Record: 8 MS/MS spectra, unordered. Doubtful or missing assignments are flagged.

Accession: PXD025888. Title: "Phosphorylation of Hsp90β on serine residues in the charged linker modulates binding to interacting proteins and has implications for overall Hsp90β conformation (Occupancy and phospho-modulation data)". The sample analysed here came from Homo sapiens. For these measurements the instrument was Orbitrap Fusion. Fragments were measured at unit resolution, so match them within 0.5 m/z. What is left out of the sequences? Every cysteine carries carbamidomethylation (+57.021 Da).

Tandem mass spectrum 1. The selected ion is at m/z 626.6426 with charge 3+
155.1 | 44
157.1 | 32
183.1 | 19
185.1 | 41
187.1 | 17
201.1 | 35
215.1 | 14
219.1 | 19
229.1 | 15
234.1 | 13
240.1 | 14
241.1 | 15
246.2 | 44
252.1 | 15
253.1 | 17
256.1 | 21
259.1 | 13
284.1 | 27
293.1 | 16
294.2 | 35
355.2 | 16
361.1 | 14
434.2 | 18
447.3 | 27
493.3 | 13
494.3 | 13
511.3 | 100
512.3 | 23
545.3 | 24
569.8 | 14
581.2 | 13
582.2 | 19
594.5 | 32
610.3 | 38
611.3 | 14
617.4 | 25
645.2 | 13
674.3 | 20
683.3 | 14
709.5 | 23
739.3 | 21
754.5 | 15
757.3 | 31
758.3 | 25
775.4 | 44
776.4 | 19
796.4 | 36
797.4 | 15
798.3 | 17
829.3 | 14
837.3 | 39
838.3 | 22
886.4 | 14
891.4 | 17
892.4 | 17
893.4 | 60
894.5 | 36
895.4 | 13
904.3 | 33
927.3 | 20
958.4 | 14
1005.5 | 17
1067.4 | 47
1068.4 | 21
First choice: no reliable match
Neutral mass: 1876.906 Da

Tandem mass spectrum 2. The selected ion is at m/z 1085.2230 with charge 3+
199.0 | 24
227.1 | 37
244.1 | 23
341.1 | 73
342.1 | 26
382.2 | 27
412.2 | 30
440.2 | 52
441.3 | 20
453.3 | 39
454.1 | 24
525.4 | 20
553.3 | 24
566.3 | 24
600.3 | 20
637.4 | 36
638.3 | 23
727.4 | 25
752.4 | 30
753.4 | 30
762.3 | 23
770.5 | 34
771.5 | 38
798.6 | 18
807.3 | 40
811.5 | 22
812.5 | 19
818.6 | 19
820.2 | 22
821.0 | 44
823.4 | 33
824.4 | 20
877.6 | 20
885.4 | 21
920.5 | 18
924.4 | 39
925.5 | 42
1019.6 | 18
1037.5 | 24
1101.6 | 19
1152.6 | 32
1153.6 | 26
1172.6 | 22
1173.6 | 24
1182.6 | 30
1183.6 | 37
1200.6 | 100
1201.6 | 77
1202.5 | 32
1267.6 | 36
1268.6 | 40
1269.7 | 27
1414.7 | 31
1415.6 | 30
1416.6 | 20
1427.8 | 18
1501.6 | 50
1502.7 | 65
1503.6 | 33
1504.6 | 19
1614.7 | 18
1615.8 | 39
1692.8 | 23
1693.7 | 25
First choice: K[Label:13C(6)15N(2)]K[Label:13C(6)15N(2)]EPVGDDESVPENVLSFDDLTADALANLK[Label:13C(6)15N(2)]
How sure: very strong, 99%
Chemical formula: C122[13C]18H225N29[15N]6O52; Calculated monoisotopic mass: 3252.6464 Da; Bond coverage: 17 of 29; Source protein: Serine--tRNA ligase, cytoplasmic (SARS1, P49591); Position in protein: 70-99; Neutral mass: 3252.647 Da
Fragment assignments:
227.1,y(4)²⁺
382.2,y(3)
412.2,y(8)²⁺
453.3,y(4)
566.3,y(5)
637.4,y(6)
752.4,y(7)
753.4,b(7)-NH3
770.5,b(7)
811.5,b(15)-H2O²⁺
820.2,b(15)²⁺
823.4,y(8)
824.4,y(8) isotope
885.4,b(8)
920.5,b(17)²⁺
924.4,y(9)
1019.6,y(10)-H2O
1037.5,y(10)
1101.6,b(10)
1152.6,y(11)
1153.6,y(11) isotope
1172.6,a(11)
1182.6,b(11)-H2O
1183.6,b(11)-NH3
1200.6,b(11)
1201.6,b(11) isotope
1267.6,y(12)
1414.7,y(13)
1415.6,y(13) isotope
1427.8,b(27)-H2O²⁺
1501.6,y(14)
1614.7,y(15)

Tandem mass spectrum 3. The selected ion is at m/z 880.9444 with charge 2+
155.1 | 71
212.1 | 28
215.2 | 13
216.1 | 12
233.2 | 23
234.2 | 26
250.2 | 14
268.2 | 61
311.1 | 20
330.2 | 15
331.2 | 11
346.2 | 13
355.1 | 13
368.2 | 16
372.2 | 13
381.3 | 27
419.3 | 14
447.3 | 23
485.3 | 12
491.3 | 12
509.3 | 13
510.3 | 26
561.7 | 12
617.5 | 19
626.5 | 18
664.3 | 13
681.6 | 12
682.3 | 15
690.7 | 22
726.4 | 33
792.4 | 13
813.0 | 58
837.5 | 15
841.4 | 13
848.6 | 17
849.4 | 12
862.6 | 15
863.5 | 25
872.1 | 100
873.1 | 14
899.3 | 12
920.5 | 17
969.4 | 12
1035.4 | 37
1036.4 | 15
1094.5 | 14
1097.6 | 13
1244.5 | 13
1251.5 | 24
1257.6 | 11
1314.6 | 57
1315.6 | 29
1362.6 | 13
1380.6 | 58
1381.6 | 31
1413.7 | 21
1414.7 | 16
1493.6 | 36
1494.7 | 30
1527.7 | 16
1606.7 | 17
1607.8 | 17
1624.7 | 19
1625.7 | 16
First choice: K[Label:13C(6)15N(2)]PNVGCQQDSEELLK[Label:13C(6)15N(2)]
How sure: very strong, 99%
Chemical formula: C60[13C]12H121N17[15N]4O27S; Calculated monoisotopic mass: 1759.8745 Da; Bond coverage: 13 of 14; Source protein: Ubiquitin-like modifier-activating enzyme 6 (UBA6, A0AVT1); Position in protein: 342-356; Neutral mass: 1759.874 Da
Fragment assignments:
155.1,y(1)
234.2,b(2)
250.2,y(2)-H2O
268.2,y(2)
330.2,b(3)-H2O
381.3,y(3)
419.3,a(4)
447.3,b(4)
485.3,y(8)²⁺
510.3,y(4)
626.5,b(11)²⁺
664.3,b(6)
726.4,y(6)
792.4,b(7)
813.0,y(14)²⁺
841.4,y(7)
872.1,precursor-H2O²⁺
920.5,b(8)
969.4,y(8)
1035.4,b(9)
1036.4,b(9) isotope
1094.5,a(10)
1097.6,y(9)
1251.5,b(11)
1257.6,y(10)
1314.6,y(11)
1315.6,y(11) isotope
1362.6,b(12)-H2O
1380.6,b(12)
1381.6,b(12) isotope
1413.7,y(12)
1414.7,y(12) isotope
1493.6,b(13)
1494.7,b(13) isotope
1527.7,y(13)
1606.7,b(14)
1624.7,y(14)
1625.7,y(14) isotope

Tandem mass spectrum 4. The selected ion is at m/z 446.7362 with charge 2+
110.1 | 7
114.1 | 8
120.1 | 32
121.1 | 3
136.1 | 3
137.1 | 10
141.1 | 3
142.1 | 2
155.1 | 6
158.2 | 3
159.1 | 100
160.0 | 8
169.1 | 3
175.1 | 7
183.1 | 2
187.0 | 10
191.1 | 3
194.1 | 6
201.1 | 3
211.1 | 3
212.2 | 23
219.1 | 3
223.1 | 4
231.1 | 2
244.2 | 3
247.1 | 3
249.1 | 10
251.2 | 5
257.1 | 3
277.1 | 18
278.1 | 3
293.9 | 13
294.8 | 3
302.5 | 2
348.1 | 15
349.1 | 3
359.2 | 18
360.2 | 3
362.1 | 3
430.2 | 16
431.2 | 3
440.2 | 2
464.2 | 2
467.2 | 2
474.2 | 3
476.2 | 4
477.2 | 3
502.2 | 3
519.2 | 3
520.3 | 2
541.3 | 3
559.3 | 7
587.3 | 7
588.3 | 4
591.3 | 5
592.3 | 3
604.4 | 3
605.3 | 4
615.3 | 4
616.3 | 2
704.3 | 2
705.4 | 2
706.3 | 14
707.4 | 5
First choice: SVFEAFGK[Label:13C(6)15N(2)]
How sure: very strong, 99%
Chemical formula: C36[13C]6H61N7[15N]2O12; Calculated monoisotopic mass: 891.4582 Da; Bond coverage: 6 of 7; Source protein: Poly(U)-binding-splicing factor PUF60 (PUF60, Q9UHX1); Position in protein: 244-251; Neutral mass: 891.458 Da
Fragment assignments:
120.1,imm(F)
137.1,y(1)-H2O
155.1,y(1)
159.1,a(2)
169.1,b(2)-H2O
187.0,b(2)
194.1,y(2)-H2O
212.2,y(2)
359.2,y(3)
360.2,y(3) isotope
430.2,y(4)
431.2,y(4) isotope
541.3,y(5)-H2O
559.3,y(5)
706.3,y(6)
707.4,y(6) isotope

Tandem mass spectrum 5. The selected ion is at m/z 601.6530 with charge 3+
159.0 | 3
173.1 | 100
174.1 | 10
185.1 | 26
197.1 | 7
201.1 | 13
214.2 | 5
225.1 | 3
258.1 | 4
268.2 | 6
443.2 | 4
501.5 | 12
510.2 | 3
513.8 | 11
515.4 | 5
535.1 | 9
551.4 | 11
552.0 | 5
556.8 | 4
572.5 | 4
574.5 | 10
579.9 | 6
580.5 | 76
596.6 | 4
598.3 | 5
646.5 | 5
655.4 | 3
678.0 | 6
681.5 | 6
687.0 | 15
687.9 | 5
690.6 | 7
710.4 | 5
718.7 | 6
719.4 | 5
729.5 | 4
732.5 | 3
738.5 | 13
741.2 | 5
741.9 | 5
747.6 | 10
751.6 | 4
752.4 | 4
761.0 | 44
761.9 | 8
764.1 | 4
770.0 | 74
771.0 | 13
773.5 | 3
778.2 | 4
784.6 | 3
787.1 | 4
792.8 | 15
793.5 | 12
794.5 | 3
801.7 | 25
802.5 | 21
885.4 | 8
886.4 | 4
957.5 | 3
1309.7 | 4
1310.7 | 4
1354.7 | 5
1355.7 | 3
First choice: unassigned
Neutral mass: 1801.937 Da

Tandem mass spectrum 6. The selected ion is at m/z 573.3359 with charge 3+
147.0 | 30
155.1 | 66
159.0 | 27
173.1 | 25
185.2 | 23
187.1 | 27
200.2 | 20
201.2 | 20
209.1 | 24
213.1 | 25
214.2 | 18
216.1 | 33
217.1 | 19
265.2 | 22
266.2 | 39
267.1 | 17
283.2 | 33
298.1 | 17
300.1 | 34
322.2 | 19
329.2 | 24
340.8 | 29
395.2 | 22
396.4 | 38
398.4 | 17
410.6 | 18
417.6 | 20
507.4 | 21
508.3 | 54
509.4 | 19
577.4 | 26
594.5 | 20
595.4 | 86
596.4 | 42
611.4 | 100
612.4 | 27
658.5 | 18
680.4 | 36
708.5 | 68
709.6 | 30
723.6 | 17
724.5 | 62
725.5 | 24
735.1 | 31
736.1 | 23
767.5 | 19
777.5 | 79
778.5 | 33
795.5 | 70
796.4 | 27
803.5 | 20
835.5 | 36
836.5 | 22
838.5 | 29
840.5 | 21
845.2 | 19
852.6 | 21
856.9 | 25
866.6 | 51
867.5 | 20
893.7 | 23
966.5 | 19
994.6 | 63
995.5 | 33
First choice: IR[Label:13C(6)15N(4)]IDSLSAQLSQLQK[Label:13C(6)15N(2)]
How sure: very strong, 99%
Chemical formula: C61[13C]12H130N16[15N]6O24; Calculated monoisotopic mass: 1716.9853 Da; Bond coverage: 10 of 14; Source protein: Prelamin-A/C (LMNA, P02545); Position in protein: 297-311; Neutral mass: 1716.986 Da
Fragment assignments:
155.1,y(1)
265.2,y(2)-H2O
283.2,y(2)
396.4,y(3)
398.4,b(7)²⁺
507.4,y(4)-NH3
508.3,b(4)
509.4,b(4) isotope
577.4,b(5)-H2O
595.4,b(5)
596.4,b(5) isotope
611.4,y(5)
612.4,y(5) isotope
708.5,b(6)
709.6,b(6) isotope
724.5,y(6)
725.5,y(6) isotope
795.5,b(7)
796.4,b(7) isotope
852.6,y(7)
866.6,b(8)
867.5,b(8) isotope
994.6,b(9)
995.5,b(9) isotope

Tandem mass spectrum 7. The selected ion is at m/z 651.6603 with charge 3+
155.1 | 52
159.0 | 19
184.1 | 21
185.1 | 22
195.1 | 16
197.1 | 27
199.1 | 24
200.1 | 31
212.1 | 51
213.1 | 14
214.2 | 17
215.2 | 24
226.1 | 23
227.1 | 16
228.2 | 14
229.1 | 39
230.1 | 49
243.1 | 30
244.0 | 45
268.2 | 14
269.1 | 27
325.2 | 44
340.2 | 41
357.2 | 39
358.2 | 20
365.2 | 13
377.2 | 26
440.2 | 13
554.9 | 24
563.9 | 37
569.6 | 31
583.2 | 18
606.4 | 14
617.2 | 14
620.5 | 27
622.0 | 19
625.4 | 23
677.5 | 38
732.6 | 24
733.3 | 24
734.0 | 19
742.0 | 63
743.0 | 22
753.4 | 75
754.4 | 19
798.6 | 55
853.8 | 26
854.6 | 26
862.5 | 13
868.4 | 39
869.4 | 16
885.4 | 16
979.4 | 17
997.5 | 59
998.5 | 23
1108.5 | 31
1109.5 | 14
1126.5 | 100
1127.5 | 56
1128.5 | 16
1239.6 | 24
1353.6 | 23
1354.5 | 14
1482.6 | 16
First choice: AGTQIENIEEDFR[Label:13C(6)15N(4)]DGLK[Label:13C(6)15N(2)]
How sure: very strong, 99%
Chemical formula: C70[13C]12H131N17[15N]6O31; Calculated monoisotopic mass: 1951.9606 Da; Bond coverage: 14 of 16; Source protein: Alpha-actinin-1 (ACTN1, P12814); Position in protein: 48-64; Neutral mass: 1951.959 Da
Fragment assignments:
155.1,y(1)
230.1,b(3)
268.2,y(2)
325.2,y(3)
340.2,b(4)-H2O
377.2,y(6)²⁺
440.2,y(4)
554.9,y(9)-H2O²⁺
563.9,y(9)²⁺
583.2,b(6)-NH3
606.4,y(5)
620.5,y(10)²⁺
677.5,y(11)²⁺
742.0,y(12)²⁺
753.4,y(6)
754.4,y(6) isotope
798.6,y(13)²⁺
862.5,y(14)²⁺
868.4,y(7)
869.4,y(7) isotope
979.4,y(8)-H2O
997.5,y(8)
998.5,y(8) isotope
1126.5,y(9)
1127.5,y(9) isotope
1239.6,y(10)
1353.6,y(11)
1354.5,y(11) isotope
1482.6,y(12)

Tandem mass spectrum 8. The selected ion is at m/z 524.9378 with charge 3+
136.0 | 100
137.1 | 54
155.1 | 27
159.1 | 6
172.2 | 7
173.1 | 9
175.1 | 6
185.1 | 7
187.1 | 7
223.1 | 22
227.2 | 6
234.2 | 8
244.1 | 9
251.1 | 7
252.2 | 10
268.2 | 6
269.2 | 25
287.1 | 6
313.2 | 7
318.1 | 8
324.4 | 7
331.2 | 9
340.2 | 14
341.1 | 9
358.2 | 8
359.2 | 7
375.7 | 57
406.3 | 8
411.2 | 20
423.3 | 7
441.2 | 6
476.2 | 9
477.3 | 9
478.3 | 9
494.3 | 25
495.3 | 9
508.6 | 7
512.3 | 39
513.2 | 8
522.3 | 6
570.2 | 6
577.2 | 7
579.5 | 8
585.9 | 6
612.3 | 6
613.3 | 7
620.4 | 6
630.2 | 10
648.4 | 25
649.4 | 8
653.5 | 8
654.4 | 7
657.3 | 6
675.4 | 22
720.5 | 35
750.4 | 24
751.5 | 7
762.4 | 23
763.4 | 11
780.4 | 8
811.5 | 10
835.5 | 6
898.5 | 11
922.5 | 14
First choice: K[Label:13C(6)15N(2)]TGQAPGYSYTAANK[Label:13C(6)15N(2)]
How sure: very strong, 99%
Chemical formula: C56[13C]12H105N15[15N]4O23; Calculated monoisotopic mass: 1571.7915 Da; Bond coverage: 10 of 14; Source protein: Cytochrome c (CYCS, P99999); Position in protein: 40-54; Neutral mass: 1571.792 Da
Fragment assignments:
136.0,imm(Y)
155.1,y(1)
252.2,y(2)-NH3
269.2,y(2)
340.2,y(3)
411.2,y(4)
423.3,b(4)
476.2,b(5)-H2O
477.3,b(5)-NH3
494.3,b(5)
512.3,y(5)
513.2,y(5) isotope
648.4,b(7)
649.4,b(7) isotope
657.3,y(6)-H2O
675.4,y(6)
762.4,y(7)
763.4,y(7) isotope
811.5,b(8)
898.5,b(9)